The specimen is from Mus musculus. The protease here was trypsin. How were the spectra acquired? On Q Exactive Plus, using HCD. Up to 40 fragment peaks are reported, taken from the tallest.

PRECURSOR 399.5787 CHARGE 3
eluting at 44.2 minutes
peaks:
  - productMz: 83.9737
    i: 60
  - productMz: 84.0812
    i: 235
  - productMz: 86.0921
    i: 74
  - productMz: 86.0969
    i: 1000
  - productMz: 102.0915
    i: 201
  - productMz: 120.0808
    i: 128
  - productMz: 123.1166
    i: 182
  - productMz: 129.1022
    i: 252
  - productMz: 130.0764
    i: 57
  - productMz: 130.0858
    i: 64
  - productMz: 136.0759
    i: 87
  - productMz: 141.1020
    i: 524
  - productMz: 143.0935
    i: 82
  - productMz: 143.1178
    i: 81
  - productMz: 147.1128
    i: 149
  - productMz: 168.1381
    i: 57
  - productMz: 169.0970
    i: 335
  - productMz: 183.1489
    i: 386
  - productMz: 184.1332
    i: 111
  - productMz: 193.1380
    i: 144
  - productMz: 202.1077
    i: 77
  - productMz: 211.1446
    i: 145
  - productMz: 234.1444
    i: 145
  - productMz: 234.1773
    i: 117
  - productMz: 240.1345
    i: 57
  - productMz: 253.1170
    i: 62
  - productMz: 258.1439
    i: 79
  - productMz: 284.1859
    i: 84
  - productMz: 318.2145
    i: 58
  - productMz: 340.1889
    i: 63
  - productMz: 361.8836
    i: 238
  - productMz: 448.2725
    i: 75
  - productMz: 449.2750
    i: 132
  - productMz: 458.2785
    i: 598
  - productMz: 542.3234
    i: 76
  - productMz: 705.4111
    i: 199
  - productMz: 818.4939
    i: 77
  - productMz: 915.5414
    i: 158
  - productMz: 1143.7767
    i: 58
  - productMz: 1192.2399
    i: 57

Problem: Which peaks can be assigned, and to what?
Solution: 147.1128 [y(1)] | 234.1444 [y(2)] | 448.2725 [y(4)] | 705.4111 [y(6)] | 818.4939 [y(7)] | 915.5414 [y(8)] | 458.2785 [y(8)(2+)] | 542.3234 [y(10)(2+)] | 361.8836 [y(10)(3+)] | 211.1446 [b(2)] | 129.1022 [y(1)-18] | 130.0858 [y(1)-17] | 449.2750 [y(8)-18(2+)] | 183.1489 [a(2)] | 141.1020 [internal PA-28] | 169.0970 [internal PA] | 240.1345 [internal EK-18] | 258.1439 [internal EK] | 340.1889 [internal PIE] | 84.0812 [immonium K-17] | 86.0969 [immonium L/I]

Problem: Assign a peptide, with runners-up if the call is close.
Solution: LPAPIEKTISK, 0.99